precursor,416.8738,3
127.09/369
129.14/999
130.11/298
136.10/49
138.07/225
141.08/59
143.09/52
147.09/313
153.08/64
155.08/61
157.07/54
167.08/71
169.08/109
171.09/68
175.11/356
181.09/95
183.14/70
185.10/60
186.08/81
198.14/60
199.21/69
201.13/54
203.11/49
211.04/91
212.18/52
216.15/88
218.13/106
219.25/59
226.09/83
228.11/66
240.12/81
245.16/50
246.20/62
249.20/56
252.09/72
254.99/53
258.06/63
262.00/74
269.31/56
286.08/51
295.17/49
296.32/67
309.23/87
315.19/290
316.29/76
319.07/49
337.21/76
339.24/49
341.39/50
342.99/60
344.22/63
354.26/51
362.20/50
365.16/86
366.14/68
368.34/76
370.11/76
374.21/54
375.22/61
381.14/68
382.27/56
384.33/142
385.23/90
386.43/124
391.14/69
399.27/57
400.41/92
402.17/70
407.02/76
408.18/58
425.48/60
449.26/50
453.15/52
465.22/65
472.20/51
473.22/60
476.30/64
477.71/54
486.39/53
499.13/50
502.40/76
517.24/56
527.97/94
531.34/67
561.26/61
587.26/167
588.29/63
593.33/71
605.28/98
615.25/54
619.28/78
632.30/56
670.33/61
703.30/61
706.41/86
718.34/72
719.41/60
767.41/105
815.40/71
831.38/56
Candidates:
* AM(ox)SKPMGGSAPAK: favoured, 75%
* AMSKPM(ox)GGSAPAK: outside chance, 20%
Too few site-determining ions to place the modification firmly.
Protein match: Cytoskeleton-associated protein 5 (Ckap5, A2AGT5) | Organism: Mus musculus | Measured neutral mass: 1247.600 Da
Assigned peaks for the leading candidate: y1-H2O = 129.14, y1 = 147.09, y3 = 315.19, y7 = 587.26, y2 = 218.13, y8 = 718.34, y9 = 815.40, b5 = 531.34, y7 M+1 = 588.29, y5 = 473.22

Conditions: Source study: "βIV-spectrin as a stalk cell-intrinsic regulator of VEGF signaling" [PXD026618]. The sample was taken from Mus musculus. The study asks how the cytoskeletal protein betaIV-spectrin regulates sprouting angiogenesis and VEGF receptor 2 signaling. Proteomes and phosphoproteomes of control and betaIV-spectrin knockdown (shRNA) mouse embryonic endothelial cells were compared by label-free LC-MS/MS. Sample details: material: endothelial cells. Instrument = Orbitrap Fusion Lumos. Fragment m/z values are accurate only to about 0.5.